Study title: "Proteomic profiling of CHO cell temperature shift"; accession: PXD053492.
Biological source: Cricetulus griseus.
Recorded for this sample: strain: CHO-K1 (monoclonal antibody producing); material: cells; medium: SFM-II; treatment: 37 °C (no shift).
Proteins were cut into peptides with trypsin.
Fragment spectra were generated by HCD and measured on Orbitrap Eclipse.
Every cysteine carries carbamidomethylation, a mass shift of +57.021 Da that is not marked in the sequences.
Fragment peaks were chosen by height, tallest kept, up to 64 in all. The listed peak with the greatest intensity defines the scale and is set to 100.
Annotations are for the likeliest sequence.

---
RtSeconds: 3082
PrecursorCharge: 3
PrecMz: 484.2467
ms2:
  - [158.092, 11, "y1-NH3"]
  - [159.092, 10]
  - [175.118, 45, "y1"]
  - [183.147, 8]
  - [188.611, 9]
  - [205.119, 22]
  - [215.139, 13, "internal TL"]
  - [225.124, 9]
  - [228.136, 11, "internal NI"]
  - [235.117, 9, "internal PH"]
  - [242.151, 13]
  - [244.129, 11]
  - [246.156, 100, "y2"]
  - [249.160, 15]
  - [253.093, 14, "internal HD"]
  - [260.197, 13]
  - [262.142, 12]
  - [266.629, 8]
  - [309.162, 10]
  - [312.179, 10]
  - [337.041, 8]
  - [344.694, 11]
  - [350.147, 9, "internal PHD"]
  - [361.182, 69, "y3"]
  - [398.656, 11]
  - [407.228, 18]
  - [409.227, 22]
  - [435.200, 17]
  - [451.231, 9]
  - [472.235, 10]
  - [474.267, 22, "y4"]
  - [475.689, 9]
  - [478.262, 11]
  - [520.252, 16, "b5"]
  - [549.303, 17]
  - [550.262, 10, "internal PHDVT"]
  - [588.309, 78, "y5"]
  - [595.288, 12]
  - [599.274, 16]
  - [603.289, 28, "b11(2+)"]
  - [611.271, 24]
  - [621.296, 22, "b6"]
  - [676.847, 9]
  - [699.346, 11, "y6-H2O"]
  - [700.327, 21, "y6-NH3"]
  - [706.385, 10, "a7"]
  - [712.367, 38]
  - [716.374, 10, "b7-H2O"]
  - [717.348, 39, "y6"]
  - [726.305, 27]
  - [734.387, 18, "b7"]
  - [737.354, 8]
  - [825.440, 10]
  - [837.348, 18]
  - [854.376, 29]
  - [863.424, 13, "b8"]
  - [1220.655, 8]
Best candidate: APHDVTLENIDAR
Confidence: almost certain, 99%
Competing matches: none
Precursor error: -2.0 ppm
Bond coverage: 8 of 12
Species: Cricetulus griseus
Order not shown by the fragments: A1-V5
Further peaks fit a co-eluting peptide: AALYAAPYK [z=2] - 407.23 is y3, 478.26 is y4, 549.30 is y5, 712.37 is y6